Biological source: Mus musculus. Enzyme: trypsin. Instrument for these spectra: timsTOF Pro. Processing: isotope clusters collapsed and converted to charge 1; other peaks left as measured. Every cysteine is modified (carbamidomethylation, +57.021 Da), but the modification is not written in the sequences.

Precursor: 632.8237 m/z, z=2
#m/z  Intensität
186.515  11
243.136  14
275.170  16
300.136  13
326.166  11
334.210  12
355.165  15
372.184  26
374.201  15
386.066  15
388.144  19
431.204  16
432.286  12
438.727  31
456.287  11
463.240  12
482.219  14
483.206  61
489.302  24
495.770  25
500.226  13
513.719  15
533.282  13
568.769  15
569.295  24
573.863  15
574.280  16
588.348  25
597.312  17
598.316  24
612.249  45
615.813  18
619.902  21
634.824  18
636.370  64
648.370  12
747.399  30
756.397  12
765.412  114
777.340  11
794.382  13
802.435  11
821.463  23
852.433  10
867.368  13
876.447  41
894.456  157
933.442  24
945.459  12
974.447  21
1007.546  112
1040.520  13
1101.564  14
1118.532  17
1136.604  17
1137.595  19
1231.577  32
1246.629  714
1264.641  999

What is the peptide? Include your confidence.
1) QELEEFK[+86.0368]QK, probability 0.90

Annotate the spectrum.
{"y2": 275.170, "y5-H2O^2": 374.201, "y6-H2O^2": 438.727, "b4-H2O": 482.219, "b4-NH3": 483.206, "y3": 489.302, "b5-NH3": 612.249, "y4": 636.370, "y5-H2O": 747.399, "y5": 765.412, "y6-H2O": 876.447, "y6": 894.456, "y7": 1007.546, "b8": 1118.532, "prec": 1264.641}

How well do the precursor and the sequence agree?
The error is -1.4 ppm relative to the theoretical m/z of 632.8246.

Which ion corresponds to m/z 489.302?
The peak at m/z 489.302 belongs to y3, i.e. the last 3 residues (KQK), charge 1+.

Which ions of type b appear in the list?
b8.